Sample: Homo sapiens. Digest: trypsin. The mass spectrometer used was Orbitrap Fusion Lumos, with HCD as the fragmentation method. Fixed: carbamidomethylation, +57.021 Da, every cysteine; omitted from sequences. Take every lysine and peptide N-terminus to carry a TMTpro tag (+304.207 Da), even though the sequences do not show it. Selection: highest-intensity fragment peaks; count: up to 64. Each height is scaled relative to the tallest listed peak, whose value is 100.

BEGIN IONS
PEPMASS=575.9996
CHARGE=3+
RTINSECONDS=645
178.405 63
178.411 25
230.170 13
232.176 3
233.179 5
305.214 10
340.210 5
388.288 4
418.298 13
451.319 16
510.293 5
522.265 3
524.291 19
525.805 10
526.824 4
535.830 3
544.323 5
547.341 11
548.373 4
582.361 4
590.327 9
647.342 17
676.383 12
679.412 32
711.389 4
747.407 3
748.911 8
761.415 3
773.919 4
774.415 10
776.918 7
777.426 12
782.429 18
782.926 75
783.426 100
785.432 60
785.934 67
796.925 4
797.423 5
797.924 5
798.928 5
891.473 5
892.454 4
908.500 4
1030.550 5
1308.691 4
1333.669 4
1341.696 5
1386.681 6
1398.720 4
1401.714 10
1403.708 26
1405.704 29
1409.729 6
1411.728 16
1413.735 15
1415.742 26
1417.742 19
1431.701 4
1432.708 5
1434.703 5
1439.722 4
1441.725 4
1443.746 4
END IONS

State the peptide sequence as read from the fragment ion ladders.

Taking the precursor at m/z 575.9996 with its charge of 3+, we get a neutral mass of 1724.977 Da.

y ions, from the C-terminus, starting at water plus a proton (19.018):
y1 451.319: +432.301 = K(+304.21)
y2 582.361: +131.042 = M
y3 679.412: +97.051 = P
y? 1308.691: +629.279 = a gap of unknown composition
Between the last y ion and the whole peptide (MH+): 417.29 = L/I with the terminal +304.21

With a proton (1.007) as the starting point, the b ladder from the N-terminus reads:
b1 418.298: +417.291 = L/I with the terminal +304.21
b2 547.341: +129.043 = E
b3 676.383: +129.042 = E
b4 777.426: +101.043 = T
b5 891.473: +114.047 = N

From b 891.473, y 679.412 and the neutral mass: 156.11 = R

The spectrum is assigned to IEETNRPMK, calculated mass 1724.974 Da. Note that the steps do not separate L from I.

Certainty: 99%
Fragment annotation: 305.21 = tag ion; 340.21 = y3^2; 418.30 = b1; 451.32 = y1; 524.29 = b6^2; 525.81 = y6^2; 547.34 = b2; 582.36 = y2; 590.33 = y7^2; 676.38 = b3; 679.41 = y3; 777.43 = b4; 891.47 = b5; 1030.55 = b6-NH3; 1308.69 = y8